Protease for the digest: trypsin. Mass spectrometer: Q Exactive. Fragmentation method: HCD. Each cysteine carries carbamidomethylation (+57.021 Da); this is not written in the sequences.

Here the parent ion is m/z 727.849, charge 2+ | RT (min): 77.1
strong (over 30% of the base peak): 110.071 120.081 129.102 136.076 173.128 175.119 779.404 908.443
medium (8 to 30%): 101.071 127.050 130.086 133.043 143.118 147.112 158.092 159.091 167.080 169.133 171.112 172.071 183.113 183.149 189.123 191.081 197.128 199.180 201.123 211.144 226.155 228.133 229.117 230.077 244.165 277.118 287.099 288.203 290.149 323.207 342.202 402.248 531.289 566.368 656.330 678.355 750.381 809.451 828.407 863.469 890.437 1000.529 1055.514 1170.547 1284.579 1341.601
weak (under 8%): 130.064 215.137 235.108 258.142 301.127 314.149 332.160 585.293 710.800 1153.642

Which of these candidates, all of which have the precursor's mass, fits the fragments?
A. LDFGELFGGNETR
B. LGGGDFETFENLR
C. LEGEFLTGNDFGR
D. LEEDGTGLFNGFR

Chosen: B (LGGGDFETFENLR).

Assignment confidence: high, 99%
Fragment annotation: 120.081 (imm(F)), 143.118 (a2), 158.092 (y1-NH3), 171.112 (b2), 172.071 (internal GGG), 175.119 (y1), 228.133 (b3), 230.077 (internal GGD), 287.099 (internal GGGD), 288.203 (y2), 402.248 (y3), 531.289 (y4), 678.355 (y5), 779.404 (y6), 890.437 (y7-H2O), 908.443 (y7), 1055.514 (y8), 1170.547 (y9), 1284.579 (y11), 1341.601 (y12)